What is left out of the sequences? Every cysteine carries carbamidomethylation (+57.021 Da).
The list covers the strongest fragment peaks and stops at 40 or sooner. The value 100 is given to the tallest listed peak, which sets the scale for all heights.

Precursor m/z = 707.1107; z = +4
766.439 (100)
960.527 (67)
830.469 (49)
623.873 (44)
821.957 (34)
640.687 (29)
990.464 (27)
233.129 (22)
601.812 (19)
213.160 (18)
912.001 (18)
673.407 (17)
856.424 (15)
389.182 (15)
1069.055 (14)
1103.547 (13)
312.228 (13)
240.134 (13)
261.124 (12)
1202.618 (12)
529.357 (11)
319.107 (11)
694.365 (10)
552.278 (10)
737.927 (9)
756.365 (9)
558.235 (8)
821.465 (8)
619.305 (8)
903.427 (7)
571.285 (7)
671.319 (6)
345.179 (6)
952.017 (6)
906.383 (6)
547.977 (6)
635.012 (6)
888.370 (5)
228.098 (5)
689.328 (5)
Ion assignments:
mz,ion
766.439,y14^2+
960.527,y17^2+
830.469,y15^2+
623.873,y11^2+
821.957,y15-NH3^2+
640.687,y17^3+
233.129,internal PY-CO
912.001,y16^2+
673.407,y12^2+
389.182,internal PYQ
1069.055,y19^2+
240.134,b3-H2O
261.124,internal PY
529.357,y4
319.107,internal SCA
737.927,y13^2+
558.235,b6-H2O
821.465,y15-H2O^2+
671.319,b7-H2O
345.179,b4
952.017,y17-NH3^2+
906.383,b9
888.370,b9-H2O
689.328,b7
Match: GSISCALGCPYQGEVPVHAVVDVVRR [0.90]
PTMs: only the fixed ones; Backbone bonds with an ion: 10 of 25; Protein's organism: Cupriavidus necator

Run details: Sample organism: Cupriavidus necator H16. The sample: strain: H16 (DSM 428); genome: GCA_000009285.2; material: whole cells; setting: chemostat steady state; medium: minimal medium, ammonium limitation (fructose carbon source); dilution rate: 0.25 per hour. Digestion enzyme: trypsin. Run on Q Exactive HF, fragmented with HCD.